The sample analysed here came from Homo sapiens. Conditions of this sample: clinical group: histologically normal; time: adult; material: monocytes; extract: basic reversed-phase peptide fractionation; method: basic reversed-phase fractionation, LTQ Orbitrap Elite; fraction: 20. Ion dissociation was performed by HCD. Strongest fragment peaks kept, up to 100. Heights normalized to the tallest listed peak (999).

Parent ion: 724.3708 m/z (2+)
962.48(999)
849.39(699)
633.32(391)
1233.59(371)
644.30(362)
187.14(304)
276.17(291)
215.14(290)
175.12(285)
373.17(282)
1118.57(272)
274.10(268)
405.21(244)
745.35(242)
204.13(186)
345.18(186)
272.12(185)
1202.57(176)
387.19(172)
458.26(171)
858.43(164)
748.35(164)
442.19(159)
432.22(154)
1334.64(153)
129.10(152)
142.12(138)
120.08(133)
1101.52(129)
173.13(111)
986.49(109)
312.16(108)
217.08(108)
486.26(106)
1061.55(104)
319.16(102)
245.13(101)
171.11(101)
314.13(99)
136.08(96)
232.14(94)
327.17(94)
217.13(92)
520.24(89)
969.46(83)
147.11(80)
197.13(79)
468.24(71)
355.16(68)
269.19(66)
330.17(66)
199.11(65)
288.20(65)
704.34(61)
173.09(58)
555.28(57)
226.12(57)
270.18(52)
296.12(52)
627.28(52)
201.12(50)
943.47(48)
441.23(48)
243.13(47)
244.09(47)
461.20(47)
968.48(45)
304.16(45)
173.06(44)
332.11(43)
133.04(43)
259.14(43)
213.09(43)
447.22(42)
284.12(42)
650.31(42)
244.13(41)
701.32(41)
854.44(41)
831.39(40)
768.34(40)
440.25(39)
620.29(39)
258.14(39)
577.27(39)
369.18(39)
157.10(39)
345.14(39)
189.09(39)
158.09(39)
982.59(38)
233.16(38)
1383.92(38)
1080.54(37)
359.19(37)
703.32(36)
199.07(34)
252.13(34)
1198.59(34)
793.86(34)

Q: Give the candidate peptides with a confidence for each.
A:
  ITDGVITDLDETR (confident, 99%)

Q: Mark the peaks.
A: GV-CO internal 129.10, GV internal 157.10, y1-NH3 158.09, DG internal 173.06, y1 175.12, a2 187.14, TD-CO internal 189.09, b2-H2O 197.13, TD-H2O internal 199.07, b2 215.14, TD internal 217.08, y2-NH3 259.14, GVI internal 270.18, DGV internal 272.12, TDG internal 274.10, y2 276.17, b3-H2O 312.16, b3 330.17, a4 359.19, b4-H2O 369.18, TDGV internal 373.17, b4 387.19, y3 405.21, a5 458.26, b5-H2O 468.24, b5 486.26, y4 520.24, y5 633.32, y6 748.35, y7-H2O 831.39, y7 849.39, y8 962.48, y9 1061.55, y10 1118.57, y11 1233.59, y12 1334.64

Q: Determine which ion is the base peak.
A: The signal at m/z 962.48 is annotated y8: the last 8 residues (ITDLDETR), charge 1+.

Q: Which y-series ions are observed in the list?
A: y1, y2, y3, y4, y5, y6, y7, y8, y9, y10, y11 and y12.

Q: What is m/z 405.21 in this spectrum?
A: m/z: 405.21 | Ion: y3 | Description: the last 3 residues (ETR), charge 1+